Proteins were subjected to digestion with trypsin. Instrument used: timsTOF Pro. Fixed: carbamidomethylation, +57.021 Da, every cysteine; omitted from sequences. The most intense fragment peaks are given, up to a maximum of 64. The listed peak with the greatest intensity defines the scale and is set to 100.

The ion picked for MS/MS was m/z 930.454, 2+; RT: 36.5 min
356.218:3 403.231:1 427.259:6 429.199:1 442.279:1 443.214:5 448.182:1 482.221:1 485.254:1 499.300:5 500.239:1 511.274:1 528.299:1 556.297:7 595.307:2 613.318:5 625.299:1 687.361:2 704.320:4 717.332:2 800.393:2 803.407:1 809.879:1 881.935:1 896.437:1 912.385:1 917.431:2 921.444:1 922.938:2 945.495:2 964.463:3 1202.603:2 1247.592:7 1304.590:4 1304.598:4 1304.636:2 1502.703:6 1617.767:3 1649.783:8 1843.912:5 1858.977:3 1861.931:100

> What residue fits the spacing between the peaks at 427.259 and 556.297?
Observed difference: 129.038. Matching residue: glutamate (E). Residue mass: 129.043.

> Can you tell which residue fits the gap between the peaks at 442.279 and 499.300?
The match is glycine (G): gap 57.021, residue mass 57.021.

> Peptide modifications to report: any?
No modifications to list.

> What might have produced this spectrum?
1. LELAEGPGEYNGMGPGLR | high

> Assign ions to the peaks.
- b3, 356.218
- b4, 427.259
- y4, 442.279
- int(ELAE), 443.214
- y5, 499.300
- b5, 556.297
- b6-H2O, 595.307
- b6, 613.318
- y7, 687.361
- y14 2+, 717.332
- y16-H2O 2+, 800.393
- b9, 896.437
- precursor-H2O 2+, 921.444
- y9, 964.463
- y12, 1247.592
- y13, 1304.598
- y16, 1617.767

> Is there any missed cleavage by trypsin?
There are none.

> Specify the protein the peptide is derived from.
histidine kinase (CCNA_02842, A0A0H3CAU7), residues 442 to 459.